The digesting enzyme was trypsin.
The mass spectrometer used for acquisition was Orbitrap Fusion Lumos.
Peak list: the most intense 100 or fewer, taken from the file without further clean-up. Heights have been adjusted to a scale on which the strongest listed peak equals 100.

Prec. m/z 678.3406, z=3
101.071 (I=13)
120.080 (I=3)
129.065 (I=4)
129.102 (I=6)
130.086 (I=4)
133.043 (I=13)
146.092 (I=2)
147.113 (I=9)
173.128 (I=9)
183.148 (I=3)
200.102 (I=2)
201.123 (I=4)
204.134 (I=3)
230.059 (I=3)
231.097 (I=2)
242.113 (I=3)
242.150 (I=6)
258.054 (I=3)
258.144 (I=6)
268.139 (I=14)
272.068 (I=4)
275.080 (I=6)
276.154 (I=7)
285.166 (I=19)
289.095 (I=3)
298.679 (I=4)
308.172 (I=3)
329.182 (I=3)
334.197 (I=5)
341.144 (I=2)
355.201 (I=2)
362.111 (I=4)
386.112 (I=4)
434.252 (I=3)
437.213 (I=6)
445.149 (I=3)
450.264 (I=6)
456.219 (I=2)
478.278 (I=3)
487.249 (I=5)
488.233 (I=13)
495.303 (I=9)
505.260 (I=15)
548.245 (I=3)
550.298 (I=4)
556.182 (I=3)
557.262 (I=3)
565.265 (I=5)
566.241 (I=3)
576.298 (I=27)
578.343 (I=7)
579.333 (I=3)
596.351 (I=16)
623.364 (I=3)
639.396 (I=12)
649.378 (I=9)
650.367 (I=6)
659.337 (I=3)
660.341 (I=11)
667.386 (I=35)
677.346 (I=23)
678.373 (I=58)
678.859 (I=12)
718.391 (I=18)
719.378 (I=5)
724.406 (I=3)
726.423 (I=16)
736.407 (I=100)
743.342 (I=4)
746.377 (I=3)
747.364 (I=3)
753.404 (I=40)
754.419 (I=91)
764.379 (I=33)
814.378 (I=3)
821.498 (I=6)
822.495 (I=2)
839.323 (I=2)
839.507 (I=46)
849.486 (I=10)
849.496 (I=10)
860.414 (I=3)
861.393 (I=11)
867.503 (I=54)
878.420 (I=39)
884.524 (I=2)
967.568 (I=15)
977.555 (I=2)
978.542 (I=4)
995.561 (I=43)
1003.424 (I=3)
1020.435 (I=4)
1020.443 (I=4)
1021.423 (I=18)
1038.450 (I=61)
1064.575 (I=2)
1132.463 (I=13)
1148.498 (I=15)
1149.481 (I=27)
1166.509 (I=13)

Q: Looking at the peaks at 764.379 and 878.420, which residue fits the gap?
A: It works out to 114.041, which fits asparagine (N) (residue mass 114.043).

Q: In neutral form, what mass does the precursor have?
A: Result 2032.000 Da; calc: (m/z − 1.00728) × 3.

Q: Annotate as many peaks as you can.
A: y1 147.11; y2 276.15; y4 505.26; y5 576.30; y7 764.38; y8 878.42; y9 1038.45; y10 1166.51; b2 285.17; b4 495.30; b5 596.35; b5++ 298.68; b6 667.39; b6++ 334.20; b7 754.42; b8 867.50; b8++ 434.25; b9 995.56; y1-H2O 129.10; y1-NH3 130.09; y2-H2O 258.14; y4-H2O 487.25; y4-NH3 488.23; y6-H2O 659.34; y8-H2O 860.41; y8-NH3 861.39; y9-H2O 1020.44; y9-NH3 1021.42; y10-H2O 1148.50; y10-NH3 1149.48; b2-NH3 268.14; b4-NH3 478.28; b5-H2O 578.34; b6-H2O 649.38; b6-NH3 650.37; b7-H2O 736.41; b8-H2O 849.50; b9-H2O 977.56; b9-NH3 978.54; a1 101.07; a6 639.40; a7 726.42; a8 839.51; a9 967.57; int(SL-CO) 173.13; int(AQ) 200.10; int(SL) 201.12; int(TE) 231.10; int(LQ) 242.15; int(C(cam)N) 275.08; int(QC(cam)) 289.10; int(SLQ) 329.18; int(C(cam)NS) 362.11; C(cam) immonium 133.04

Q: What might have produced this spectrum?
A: QRPLTASLQC(cam)NSTAQTEK
Assignment confidence: almost certain, 99%

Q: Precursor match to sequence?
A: Expected m/z 678.3409; deviation -0.4 ppm.

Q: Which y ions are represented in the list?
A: y1, y2, y4, y5, y7, y8, y9 and y10.